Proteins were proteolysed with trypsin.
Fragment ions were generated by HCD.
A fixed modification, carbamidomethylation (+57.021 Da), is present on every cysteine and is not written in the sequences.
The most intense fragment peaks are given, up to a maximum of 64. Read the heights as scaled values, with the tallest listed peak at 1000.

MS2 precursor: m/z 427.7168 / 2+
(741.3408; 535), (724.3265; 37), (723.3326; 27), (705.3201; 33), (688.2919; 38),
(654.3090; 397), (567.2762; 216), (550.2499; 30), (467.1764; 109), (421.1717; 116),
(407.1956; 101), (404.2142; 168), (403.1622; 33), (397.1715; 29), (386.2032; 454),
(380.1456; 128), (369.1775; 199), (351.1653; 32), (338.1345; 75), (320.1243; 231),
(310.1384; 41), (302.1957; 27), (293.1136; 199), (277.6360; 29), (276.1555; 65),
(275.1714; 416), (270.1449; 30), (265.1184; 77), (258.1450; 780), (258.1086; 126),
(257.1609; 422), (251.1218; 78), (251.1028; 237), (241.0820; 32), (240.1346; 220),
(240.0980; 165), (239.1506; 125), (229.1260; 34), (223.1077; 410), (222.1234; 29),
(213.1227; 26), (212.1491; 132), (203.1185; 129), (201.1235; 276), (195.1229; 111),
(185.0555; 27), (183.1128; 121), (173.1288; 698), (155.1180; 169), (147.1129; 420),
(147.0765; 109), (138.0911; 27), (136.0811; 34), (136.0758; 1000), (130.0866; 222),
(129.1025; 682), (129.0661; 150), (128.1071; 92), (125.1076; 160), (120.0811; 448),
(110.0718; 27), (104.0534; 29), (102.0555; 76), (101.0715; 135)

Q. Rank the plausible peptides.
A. LSSYEQK, confident

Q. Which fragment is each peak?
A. 147.11 = y1, 275.17 = y2, 404.21 = y3, 567.28 = y4, 654.31 = y5, 741.34 = y6, 201.12 = b2, 129.10 = y1-H2O, 130.09 = y1-NH3, 257.16 = y2-H2O, 258.15 = y2-NH3, 386.20 = y3-H2O, 550.25 = y4-NH3, 723.33 = y6-H2O, 183.11 = b2-H2O, 270.14 = b3-H2O, 173.13 = a2, 223.11 = int. SY-CO, 240.10 = int. EQ-H2O, 251.10 = int. SY, 258.11 = int. EQ, 265.12 = int. YE-CO, 293.11 = int. YE, 320.12 = int. SSY-H2O, 338.13 = int. SSY, 380.15 = int. SYE, 403.16 = int. YEQ-H2O, 421.17 = int. YEQ, 467.18 = int. SSYE, 101.07 = imm. Q, 102.06 = imm. E, 136.08 = imm. Y